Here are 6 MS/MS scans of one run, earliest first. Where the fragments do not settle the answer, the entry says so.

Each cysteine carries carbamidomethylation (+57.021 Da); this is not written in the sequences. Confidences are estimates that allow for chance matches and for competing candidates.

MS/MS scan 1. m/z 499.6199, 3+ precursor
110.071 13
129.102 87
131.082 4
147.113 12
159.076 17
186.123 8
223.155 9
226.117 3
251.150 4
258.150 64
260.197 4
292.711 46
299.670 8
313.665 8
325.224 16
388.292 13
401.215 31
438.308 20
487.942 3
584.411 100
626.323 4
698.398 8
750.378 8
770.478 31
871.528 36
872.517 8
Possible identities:
1. TGKNPQTGEPVKIK 99%
Modified residues: none
Calculated monoisotopic mass: 1495.8358 Da
Matched intensity: 79%
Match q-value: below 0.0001
Protein match: DNA-binding protein HU-alpha (hupA, Q88C70)
Fragment ions: 147.113 [y(1)]; 260.197 [y(2)]; 388.292 [y(3)]; 584.411 [y(5)]; 292.711 [y(5)^2]; 770.478 [y(7)]; 871.528 [y(8)]; 698.398 [y(13)^2]; 159.076 [b(2)]; 401.215 [b(4)]; 626.323 [b(6)]; 313.665 [b(6)^2]; 129.102 [y(1)-H2O]; 131.082 [a(2)]; 186.123 [int(GK)]; 226.117 [int(PQ)]; 325.224 [int(PVK)]; 438.308 [int(PVKI)]

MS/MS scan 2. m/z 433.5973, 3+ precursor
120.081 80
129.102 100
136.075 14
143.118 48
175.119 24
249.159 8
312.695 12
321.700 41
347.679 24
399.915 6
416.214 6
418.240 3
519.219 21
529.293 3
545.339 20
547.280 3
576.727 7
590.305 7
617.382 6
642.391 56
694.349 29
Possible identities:
1. TGKELKPGTVLR 30%
2. TGKELKPGTVIR 30%
3. TGKEIKPGTVLR 30%
Fragment ions (top candidate): 175.119 [y(1)]; 545.339 [y(5)]; 642.391 [y(6)]; 321.700 [y(6)^2]; 399.915 [y(11)^3]; 416.214 [b(4)]; 529.293 [b(5)]; 312.695 [y(6)-H2O^2]

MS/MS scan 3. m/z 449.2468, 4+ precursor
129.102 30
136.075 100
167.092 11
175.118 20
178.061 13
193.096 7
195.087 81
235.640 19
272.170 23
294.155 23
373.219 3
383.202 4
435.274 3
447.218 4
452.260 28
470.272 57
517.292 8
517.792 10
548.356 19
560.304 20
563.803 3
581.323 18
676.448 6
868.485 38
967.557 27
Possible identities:
1. GHVSLVRPLSDYPTPR 90%
Modified residues: none
Calculated monoisotopic mass: 1792.9584 Da
Matched intensity: 67%
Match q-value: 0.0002
Protein match: Xenobiotic reductase B (xenB, Q88PD0)
Fragment ions: 175.118 [y(1)]; 272.170 [y(2)]; 373.219 [y(3)]; 470.272 [y(4)]; 235.640 [y(4)^2]; 195.087 [b(2)]; 294.155 [b(3)]; 581.323 [b(11)^2]; 452.260 [y(4)-H2O]; 167.092 [a(2)]; 136.075 [immonium Y]

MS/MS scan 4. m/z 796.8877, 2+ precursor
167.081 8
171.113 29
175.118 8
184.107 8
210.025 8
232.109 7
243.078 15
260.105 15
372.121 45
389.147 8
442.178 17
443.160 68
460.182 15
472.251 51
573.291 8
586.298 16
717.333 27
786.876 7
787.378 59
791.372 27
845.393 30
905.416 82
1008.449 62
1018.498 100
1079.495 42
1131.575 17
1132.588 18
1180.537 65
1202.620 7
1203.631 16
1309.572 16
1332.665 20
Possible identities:
1. VALETAYQMAENRP 99%
Modified residues: none
Calculated monoisotopic mass: 1591.7664 Da
Matched intensity: 31%
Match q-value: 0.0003
Protein match: 4-hydroxythreonine-4-phosphate dehydrogenase (pdxA, Q88QT5)
Fragment ions: 586.298 [y(5)]; 717.333 [y(6)]; 845.393 [y(7)]; 1008.449 [y(8)]; 1079.495 [y(9)]; 1180.537 [y(10)]; 1309.572 [y(11)]; 171.113 [b(2)]
Looks chimeric with: QMEAIINSMTPAER, charge 2, m/z 795.88; its peaks: 175.118 [y(1)]; 260.105 [b(2)]; 389.147 [b(3)]; 460.182 [b(4)]; 472.251 [y(4)]; 791.372 [y(7)]; 905.416 [y(8)]; 1018.498 [y(9)]; 1131.575 [y(10)]; 1202.620 [y(11)]

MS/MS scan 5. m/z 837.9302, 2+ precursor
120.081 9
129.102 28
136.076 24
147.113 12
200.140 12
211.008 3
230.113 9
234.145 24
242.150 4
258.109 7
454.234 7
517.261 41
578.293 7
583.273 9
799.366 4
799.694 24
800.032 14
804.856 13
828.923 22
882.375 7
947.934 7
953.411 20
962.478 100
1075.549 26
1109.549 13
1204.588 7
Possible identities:
1. QTLQELPMGVCSLAK 90%
Modified residues: only the fixed ones
Calculated monoisotopic mass: 1673.8481 Da
Matched intensity: 55%
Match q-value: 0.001
Protein match: histidine kinase (PP_4695, Q88DX3)
Fragment ions: 147.113 [y(1)]; 578.293 [y(5)]; 962.478 [y(9)]; 1075.549 [y(10)]; 1204.588 [y(11)]; 230.113 [b(2)]; 129.102 [y(1)-H2O]; 200.140 [y(2)-H2O]; 454.234 [b(4)-NH3]; 583.273 [b(5)-NH3]; 828.923 [precursor-H2O^2]; 242.150 [int(LQ)]; 258.109 [int(QE)]

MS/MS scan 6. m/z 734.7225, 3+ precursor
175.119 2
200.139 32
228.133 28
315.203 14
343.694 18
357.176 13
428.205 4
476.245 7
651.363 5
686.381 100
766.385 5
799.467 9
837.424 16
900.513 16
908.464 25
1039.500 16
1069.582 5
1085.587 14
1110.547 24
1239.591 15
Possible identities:
1. GVITGLAWTSMGGATLPIEATR 90%
Modified residues: none
Calculated monoisotopic mass: 2201.1514 Da
Matched intensity: 45%
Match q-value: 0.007
Protein match: Lon protease (lon-I, Q88MX5)
Fragment ions: 175.119 [y(1)]; 476.245 [y(4)]; 686.381 [y(6)]; 343.694 [y(6)^2]; 799.467 [y(7)]; 900.513 [y(8)]; 1085.587 [y(11)]
Looks chimeric with: NLEAMAADMFVVR, charge 2, m/z 733.86; its peaks: 228.133 [b(2)]; 357.176 [b(3)]; 651.363 [y(5)]; 766.385 [y(6)]; 837.424 [y(7)]; 908.464 [y(8)]; 1039.500 [y(9)]; 1110.547 [y(10)]; 1239.591 [y(11)]

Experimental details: Sample: Pseudomonas putida KT2440. Conditions of this sample: strain: PaW85 (KT2440 isogenic); material: whole cells; genotype: wild type; medium: M9 glucose + casamino acids; time: mid-log phase. The proteins underwent trypsin digestion. Run on LTQ Orbitrap XL.